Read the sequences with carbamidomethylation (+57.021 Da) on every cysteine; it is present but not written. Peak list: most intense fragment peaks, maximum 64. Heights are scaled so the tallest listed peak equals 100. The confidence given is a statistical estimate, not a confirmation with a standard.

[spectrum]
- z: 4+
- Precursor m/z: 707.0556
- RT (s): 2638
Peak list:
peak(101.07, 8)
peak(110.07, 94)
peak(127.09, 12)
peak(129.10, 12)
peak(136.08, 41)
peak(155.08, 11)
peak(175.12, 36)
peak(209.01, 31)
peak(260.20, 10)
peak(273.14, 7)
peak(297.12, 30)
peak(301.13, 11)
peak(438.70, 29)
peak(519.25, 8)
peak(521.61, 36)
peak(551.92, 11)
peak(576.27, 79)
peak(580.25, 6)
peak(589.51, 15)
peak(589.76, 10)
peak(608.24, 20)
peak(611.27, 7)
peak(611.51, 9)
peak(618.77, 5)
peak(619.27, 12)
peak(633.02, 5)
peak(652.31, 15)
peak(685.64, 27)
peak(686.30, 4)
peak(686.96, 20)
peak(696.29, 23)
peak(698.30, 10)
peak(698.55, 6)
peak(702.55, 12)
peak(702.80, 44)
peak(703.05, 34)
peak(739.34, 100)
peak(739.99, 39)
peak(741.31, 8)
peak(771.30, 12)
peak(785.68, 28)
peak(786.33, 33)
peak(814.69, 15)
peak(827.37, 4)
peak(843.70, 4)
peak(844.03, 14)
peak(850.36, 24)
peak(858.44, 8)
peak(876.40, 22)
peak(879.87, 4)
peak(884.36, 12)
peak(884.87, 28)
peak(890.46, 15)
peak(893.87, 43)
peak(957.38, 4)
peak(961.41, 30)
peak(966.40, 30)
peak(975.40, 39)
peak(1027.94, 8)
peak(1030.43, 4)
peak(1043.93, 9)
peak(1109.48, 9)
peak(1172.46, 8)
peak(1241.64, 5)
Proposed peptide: [Gln->pyro-Glu]-QGQSSHYGQTDRQDQSYHYGQTDR
Match confidence: firm
Alternative assignments: none found
Modified residues: cyclisation to pyroglutamate on the N-terminus
Error: +3.9 ppm
Intensity explained: 75%
Bonds covered: 14 of 23
Source protein: Repetin (RPTN, Q6XPR3)
Location: 289-312
Observed mass: 2824.193 Da
Order not fixed by the main ion series: Q1-Q3, G8-D11, R12-D14, Q21-D23
Peak assignments:
y1 175.12
y4 519.25
y5 576.27
y6 739.34
y7 876.40
y7(2+) 438.70
y13(2+) 827.37
y13(3+) 551.92
y17(2+) 1027.94
y17(3+) 685.64
y18(2+) 1109.48
y18(3+) 739.99
y19(3+) 785.68
y20(3+) 814.69
y21(3+) 843.70
y21(4+) 633.02
b3 297.12
b6 608.24
b7 771.30
b11 1172.46
b14(2+) 786.33
b15(2+) 850.36
b16(2+) 893.87
b17(2+) 975.40
b18(2+) 1043.93
b18(3+) 696.29
b23(3+) 884.36
y10-H2O(2+) 618.77
y10-NH3(2+) 619.27
b17-H2O(2+) 966.40
a6 580.25
prec-H2O(4+) 702.55
prec-NH3(4+) 702.80
internal HY-CO 273.14
internal HY 301.13
imm(Q) 101.07
imm(H) 110.07
imm(Y) 136.08
prec-NH3(4+) iso1 703.05

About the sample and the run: Derived from Homo sapiens. Sample details: material: stimulated saliva; extract: LysC and trypsin digest; method: nano-LC C18 reversed phase, Q Exactive HF, top12 DDA HCD. The digestion used trypsin. For these spectra the fragmentation method was HCD.